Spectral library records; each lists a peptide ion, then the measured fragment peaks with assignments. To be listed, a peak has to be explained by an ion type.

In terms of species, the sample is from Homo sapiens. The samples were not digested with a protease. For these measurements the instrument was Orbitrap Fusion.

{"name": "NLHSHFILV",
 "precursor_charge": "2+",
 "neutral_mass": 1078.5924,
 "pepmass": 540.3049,
 "mz_values": [86.097, 110.072, 118.087, 120.082, 200.140, 231.172, 295.147, 347.184, 365.197, 368.683, 425.225, 426.742, 452.228, 531.299, 561.292, 571.276, 589.290, 736.359, 849.443, 962.528, 1079.609],
 "intensity_values": [23, 3, 2, 14, 3, 6, 2, 1, 3, 6, 7, 1, 2, 2, 2, 3, 9, 13, 14, 21, 100],
 "annotation": ["L/I immonium", "H immonium", "y1+", "F immonium", "a2+", "y2+", "b5++", "b3-H2O+", "b3+", "b6++", "b7++", "y7++", "b4+", "parent-H2O++", "a5+", "b5-H2O+", "b5+", "b6+", "b7+", "b8+", "parent+"]}
Estimated confidence: very strong, 99%